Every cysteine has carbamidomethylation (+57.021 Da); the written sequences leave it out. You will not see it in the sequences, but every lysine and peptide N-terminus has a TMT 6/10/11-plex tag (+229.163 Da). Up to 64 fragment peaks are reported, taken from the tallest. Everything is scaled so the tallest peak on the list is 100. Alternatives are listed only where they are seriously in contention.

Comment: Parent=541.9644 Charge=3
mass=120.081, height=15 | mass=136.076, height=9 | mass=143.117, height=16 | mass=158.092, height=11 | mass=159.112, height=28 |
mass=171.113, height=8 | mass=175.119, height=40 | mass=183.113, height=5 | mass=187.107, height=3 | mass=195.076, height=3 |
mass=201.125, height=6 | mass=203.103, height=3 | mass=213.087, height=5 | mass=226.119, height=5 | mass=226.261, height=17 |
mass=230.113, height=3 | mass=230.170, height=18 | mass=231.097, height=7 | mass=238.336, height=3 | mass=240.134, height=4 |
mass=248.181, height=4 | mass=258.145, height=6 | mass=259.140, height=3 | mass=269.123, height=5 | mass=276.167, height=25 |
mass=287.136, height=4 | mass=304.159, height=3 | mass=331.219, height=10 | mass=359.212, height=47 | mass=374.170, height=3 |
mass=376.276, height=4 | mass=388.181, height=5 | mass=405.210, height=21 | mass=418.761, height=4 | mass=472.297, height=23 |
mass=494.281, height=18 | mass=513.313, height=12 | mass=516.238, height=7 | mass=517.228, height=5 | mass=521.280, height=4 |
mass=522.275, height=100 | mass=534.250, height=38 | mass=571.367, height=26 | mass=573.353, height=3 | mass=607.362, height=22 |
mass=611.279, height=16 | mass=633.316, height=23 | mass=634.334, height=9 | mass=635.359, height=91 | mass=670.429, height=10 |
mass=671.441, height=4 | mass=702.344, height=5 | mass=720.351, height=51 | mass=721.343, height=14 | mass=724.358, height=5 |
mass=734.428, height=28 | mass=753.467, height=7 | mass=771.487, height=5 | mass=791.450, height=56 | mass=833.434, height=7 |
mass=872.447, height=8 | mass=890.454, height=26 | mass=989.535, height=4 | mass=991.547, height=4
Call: EYIVGLSVETER
Certainty: very high, 99%
Modified residues: only the fixed ones
Formula: C69[13C]4H119N16[15N]O24
Calculated monoisotopic mass: 1622.8718 Da
Precursor mass error: -0.3 ppm
Bonds covered: 11 of 11
Protein match: Coatomer subunit alpha (COPA, P53621)
Residues the ladder does not order: none
Annotated peaks: y1 175.119 | y2 304.159 | y3 405.210 | y4 534.250 | y5 633.316 | y6 720.351 | y7 833.434 | y8 890.454 | y9 989.535 | b1 359.212 | b2 522.275 | b3 635.359 | b4 734.428 | b5 791.450 | y1-17 158.092 | y2-17 287.136 | y3-17 388.181 | y4-18 516.238 | y4-17 517.228 | y6-18 702.344 | y8-18 872.447 | a1 331.219 | a2 494.281 | a3 607.362 | internal-GL-28 143.117 | internal-SV-28 159.112 | internal-GL 171.113 | internal-LS-18 183.113 | internal-SV 187.107 | internal-LS 201.125 | internal-ET-28 203.103 | internal-ET-18 213.087 | internal-ET 231.097 | internal-GLS-18 240.134 | internal-GLS 258.145 | imm. Y 136.076 | cleaved tag 230.170

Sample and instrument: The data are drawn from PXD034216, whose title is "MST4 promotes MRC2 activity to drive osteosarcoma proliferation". Taxon: Homo sapiens. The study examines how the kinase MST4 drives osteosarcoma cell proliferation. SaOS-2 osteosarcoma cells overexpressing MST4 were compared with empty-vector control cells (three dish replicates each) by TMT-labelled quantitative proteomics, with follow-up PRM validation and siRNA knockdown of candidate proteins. Enzyme: trypsin. Fragment spectra were generated by HCD and measured on Orbitrap Fusion.